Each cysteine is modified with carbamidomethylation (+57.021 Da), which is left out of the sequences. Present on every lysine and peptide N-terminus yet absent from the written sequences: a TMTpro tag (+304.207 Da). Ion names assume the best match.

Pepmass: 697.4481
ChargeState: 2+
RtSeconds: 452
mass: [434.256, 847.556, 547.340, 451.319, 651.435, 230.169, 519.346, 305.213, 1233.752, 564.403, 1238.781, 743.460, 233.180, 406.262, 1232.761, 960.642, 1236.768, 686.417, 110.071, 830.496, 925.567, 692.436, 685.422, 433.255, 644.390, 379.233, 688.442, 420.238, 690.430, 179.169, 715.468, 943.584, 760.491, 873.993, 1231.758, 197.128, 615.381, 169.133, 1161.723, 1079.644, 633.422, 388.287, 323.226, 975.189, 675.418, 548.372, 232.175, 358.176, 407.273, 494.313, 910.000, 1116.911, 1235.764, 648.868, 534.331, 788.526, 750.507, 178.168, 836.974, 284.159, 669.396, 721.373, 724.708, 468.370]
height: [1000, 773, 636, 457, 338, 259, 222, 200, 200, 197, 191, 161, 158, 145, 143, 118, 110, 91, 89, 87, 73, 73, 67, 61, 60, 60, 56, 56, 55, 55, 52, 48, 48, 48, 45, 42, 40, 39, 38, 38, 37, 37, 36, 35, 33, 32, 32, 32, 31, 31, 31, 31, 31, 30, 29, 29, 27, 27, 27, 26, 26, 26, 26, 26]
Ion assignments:
| m/z | ion |
|---|---|
| 451.319 | y1 +K |
| 564.403 | y2 +I |
| 651.435 | y3 +S |
| 750.507 | y4 +V |
| 847.556 | y5 +P |
| 960.642 | y6 +I |
| 434.256 | b1 +E |
| 547.340 | b2 +I |
| 644.390 | b3 +P |
| 743.460 | b4 +V |
| 830.496 | b5 +S |
| 943.584 | b6 +I |
| 633.422 | y3-H2O |
| 925.567 | b6-H2O |
| 406.262 | a1 |
| 519.346 | a2 |
| 715.468 | a4 |
| 688.442 | precursor-H2O++ |
| 169.133 | internal-PV-CO |
| 197.128 | internal-PV |
| 284.159 | internal-PVS |
| 305.213 | intact tag |
Proposed peptide: EIPVSIK
How sure: confident, 99%
Calculated monoisotopic mass: 1392.8837 Da
Error: -1.5 ppm
Explained intensity: 65%
Backbone bonds with an ion: 6 of 6
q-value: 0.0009
Species: Homo sapiens
Neutral mass: 1392.882 Da

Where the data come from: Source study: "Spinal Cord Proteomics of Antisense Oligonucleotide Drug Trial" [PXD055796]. Organism(s): Homo sapiens. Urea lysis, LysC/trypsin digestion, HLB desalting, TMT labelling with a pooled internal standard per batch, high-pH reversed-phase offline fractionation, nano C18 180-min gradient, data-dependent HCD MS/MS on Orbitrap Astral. Experimental condition: run type: fraction series; material: spinal cord tissue; extract: high-pH reversed-phase peptide fraction; fraction: 05. Digestion of the proteins employed trypsin. MS2 spectra: HCD, acquired on Orbitrap Astral.